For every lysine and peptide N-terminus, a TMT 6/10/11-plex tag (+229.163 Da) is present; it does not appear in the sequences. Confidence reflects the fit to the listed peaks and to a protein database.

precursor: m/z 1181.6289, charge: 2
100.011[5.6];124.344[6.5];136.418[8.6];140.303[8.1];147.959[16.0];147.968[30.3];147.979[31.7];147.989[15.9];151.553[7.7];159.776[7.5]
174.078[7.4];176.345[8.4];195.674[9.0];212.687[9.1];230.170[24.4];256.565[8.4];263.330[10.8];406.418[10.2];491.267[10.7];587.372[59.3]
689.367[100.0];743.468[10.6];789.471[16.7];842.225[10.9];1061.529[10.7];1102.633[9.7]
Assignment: LSSGDPSTSPSLSQTTPNK
Conf.: 60%
Neutral mass: 2361.243 Da
Annotated peaks: b5 = 689.367, y3 = 587.372, whole tag = 230.170, y5 = 789.471, b9 = 1061.529

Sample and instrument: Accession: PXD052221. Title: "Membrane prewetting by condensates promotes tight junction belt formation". Sample source (organism): Canis lupus familiaris. The sample: strain: MDCK-II. Digestion: trypsin. The measurements were made on Orbitrap Fusion Lumos.